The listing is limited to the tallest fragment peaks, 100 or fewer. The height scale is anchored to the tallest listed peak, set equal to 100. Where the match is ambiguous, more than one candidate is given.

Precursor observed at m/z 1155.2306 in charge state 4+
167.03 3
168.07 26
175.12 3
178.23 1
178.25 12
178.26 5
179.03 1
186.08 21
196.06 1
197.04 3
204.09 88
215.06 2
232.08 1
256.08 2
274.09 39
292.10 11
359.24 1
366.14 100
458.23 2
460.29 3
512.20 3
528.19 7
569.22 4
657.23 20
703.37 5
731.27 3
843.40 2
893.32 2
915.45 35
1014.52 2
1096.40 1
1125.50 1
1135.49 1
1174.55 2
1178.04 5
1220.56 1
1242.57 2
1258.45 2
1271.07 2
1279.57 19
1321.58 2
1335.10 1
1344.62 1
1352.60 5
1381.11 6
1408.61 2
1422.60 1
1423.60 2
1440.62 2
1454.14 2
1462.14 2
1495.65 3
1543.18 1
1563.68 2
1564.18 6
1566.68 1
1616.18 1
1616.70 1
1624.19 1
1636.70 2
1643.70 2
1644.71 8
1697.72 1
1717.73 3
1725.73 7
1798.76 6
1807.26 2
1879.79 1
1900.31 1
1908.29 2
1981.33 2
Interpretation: GLTFQQN(+2262.81)ASSM(+15.99)C(+57.02)VPDQDTAIR
Conf.: fairly confident
Chemical formula: C183H297N35O98S2
Monoisotopic mass: 4616.8774 Da
Cleavages seen: 11 of 20
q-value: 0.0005
Neutral mass: 4616.893 Da
Order taken from the database: G1-N7, P14-D15, Q16-D17, A19-I20
Fragment ions: 168.07: ox HexNAc-2H2O | 175.12: y1 | 186.08: ox HexNAc-H2O | 204.09: ox HexNAc | 274.09: ox NeuAc-H2O | 292.10: ox NeuAc | 359.24: y3 | 366.14: ox HexHexNAc | 458.23: y8^2 | 460.29: y4 | 512.20: ox HexHexNAcFuc | 528.19: ox Hex2HexNAc | 657.23: ox HexHexNAcNeuAc | 703.37: y6 | 843.40: b8-NH3 | 915.45: y8 | 1014.52: y9 | 1174.55: y10 | 1178.04: Y0^2 | 1279.57: Y1^2 | 1321.58: y11 | 1344.62: y12-CH4SO | 1352.60: Y1+Fuc^2 | 1381.11: Y2^2 | 1408.61: y12 | 1422.60: b13-H2O | 1423.60: b13-NH3 | 1440.62: b13 | 1454.14: Y2+Fuc^2 | 1462.14: Y3^2 | 1495.65: y13 | 1566.68: y14 | 1624.19: Y5^2

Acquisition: Sample species: Homo sapiens. The proteins were cleaved with trypsin. The instrument was Orbitrap Fusion Lumos, and the fragmentation method was HCD.